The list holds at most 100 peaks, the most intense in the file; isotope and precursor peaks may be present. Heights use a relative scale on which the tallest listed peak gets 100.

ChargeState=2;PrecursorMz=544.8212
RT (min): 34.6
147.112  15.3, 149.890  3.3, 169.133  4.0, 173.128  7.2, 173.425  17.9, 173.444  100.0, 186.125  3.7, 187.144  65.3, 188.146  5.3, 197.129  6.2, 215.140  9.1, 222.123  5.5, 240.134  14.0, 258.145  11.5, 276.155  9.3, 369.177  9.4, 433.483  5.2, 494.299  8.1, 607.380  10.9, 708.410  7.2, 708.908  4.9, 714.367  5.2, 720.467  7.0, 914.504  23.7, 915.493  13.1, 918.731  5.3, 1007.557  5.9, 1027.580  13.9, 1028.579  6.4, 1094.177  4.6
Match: [-17.0265]-QKEILSFLK
Confidence: firm
Modifications: cyclisation to pyroglutamate on the N-terminus
Monoisotopic mass: 1087.6277 Da
Mass error: +0.1 ppm
Bonds covered: 5 of 8
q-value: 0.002
From protein: Replication restart protein PriA (priA, Q182S5)
Neutral mass: 1087.628 Da
Stretches of unproven order: Q1-K2, S6-L8
Peak assignments: 147.112 [y1+], 494.299 [y4+], 607.380 [y5+], 720.467 [y6+], 240.134 [b2+], 369.177 [b3+], 222.123 [b2-H2O+]

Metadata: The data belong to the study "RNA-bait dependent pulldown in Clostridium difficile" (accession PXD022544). Source species: Clostridioides difficile 630. Recorded for this sample: strain: 630; material: cell lysate; extract: RNA-bait pull-down eluate (streptavidin beads). Proteolysis: trypsin. Fragmentation: HCD; instrument: Orbitrap Fusion.